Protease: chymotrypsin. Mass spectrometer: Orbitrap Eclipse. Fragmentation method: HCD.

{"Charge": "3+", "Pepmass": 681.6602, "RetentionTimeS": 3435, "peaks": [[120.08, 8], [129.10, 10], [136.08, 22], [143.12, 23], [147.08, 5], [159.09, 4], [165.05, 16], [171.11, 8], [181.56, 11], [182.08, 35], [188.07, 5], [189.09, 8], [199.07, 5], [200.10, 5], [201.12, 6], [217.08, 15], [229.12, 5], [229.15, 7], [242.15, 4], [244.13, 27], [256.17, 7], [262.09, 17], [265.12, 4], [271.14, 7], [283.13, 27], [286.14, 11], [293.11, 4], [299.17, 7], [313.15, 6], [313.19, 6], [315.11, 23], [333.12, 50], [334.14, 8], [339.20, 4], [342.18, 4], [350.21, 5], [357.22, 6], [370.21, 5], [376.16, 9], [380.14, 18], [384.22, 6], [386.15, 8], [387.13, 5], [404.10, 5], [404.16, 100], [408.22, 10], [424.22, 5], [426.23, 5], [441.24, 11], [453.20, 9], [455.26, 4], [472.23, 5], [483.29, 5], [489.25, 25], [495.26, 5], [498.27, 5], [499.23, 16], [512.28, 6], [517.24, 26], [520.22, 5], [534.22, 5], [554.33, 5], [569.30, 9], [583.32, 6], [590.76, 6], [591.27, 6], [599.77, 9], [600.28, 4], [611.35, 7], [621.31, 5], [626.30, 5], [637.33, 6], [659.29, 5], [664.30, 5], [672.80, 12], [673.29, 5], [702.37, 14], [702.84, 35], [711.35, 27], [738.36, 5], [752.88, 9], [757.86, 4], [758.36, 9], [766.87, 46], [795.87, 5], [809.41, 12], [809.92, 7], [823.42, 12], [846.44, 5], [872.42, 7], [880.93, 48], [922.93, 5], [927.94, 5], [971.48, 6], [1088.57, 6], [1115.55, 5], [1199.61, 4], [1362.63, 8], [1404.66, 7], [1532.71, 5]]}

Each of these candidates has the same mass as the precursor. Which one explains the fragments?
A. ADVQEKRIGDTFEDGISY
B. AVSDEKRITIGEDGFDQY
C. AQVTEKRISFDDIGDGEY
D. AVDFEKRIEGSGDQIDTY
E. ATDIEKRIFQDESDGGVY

Best fit: D

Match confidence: 0.99
Annotation: 120.08: immonium F, 136.08: immonium Y, 143.12: a2, 171.11: b2, 182.08: y1, 265.12: y2-H2O, 283.13: y2, 286.14: b3, 380.14: y3-H2O, 702.84: b13++, 757.86: b14-H2O++, 758.36: b14-NH3++, 766.87: b14++, 823.42: b15++, 846.44: b7, 872.42: b16-NH3++, 880.93: b16++, 922.93: b17-NH3++, 927.94: y16-H2O++, 1088.57: b9, 1404.66: b13, 1532.71: b14